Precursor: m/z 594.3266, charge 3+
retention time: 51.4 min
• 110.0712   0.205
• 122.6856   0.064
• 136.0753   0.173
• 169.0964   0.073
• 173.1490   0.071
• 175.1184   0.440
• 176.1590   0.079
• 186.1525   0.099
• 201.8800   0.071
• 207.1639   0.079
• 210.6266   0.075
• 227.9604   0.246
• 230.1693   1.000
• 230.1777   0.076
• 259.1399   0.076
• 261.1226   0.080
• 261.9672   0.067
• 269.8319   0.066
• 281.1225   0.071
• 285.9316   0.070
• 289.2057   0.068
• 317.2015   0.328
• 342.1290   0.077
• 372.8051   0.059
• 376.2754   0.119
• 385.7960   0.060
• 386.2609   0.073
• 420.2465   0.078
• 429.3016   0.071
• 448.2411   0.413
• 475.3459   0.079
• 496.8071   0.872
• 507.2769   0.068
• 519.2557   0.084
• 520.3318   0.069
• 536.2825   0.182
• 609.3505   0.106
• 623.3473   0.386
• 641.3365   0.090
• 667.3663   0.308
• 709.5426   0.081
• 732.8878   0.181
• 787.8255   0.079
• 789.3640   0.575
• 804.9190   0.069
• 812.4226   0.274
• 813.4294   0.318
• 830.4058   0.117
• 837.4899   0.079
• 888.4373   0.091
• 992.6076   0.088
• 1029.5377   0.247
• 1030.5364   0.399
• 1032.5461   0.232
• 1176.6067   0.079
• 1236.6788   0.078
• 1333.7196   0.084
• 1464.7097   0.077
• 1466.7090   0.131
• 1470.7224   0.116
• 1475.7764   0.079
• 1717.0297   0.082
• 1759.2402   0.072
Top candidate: [TMT6plex]-SMPEDVK[TMT6plex]PYTR [0.99]
PTMs: a TMT 6/10/11-plex tag on the N-terminus and a TMT 6/10/11-plex tag on K7 | Chemical formula: C73[13C]8H131N17[15N]2O23S | Intensity explained: 54% | Cleavages seen: 7 of 10 | Organism: Drosophila melanogaster
Matched peaks: 175.1184 y1 +R | 536.2825 y4 +PYT | 992.6076 y6 +VK[TMT6plex] | 496.8071 y6++ | 1236.6788 y8 +ED | 1333.7196 y9 +P | 667.3663 y9++ | 732.8878 y10++ +M | 317.2015 b1 +[TMT6plex]-S | 448.2411 b2 +M | 789.3640 b5 +PED | 888.4373 b6 +V | 623.3473 b7++ +K[TMT6plex] | 259.1399 y2-NH3 | 519.2557 y4-NH3 | 289.2057 a1 | 420.2465 a2 | 261.1226 PY internal | 342.1290 PED internal | 136.0753 immonium Y | 230.1693 whole tag

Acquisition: The sample originates from Drosophila melanogaster. Sample conditions: material: embryos; time: 18-24 h after egg laying; extract: anti-HA immunoprecipitation; mixed conditions: BRWD3-HA IP and Oregon-R control IP, 3 replicates each. The proteins were cleaved with trypsin. Spectra were recorded on Orbitrap Fusion using HCD fragmentation.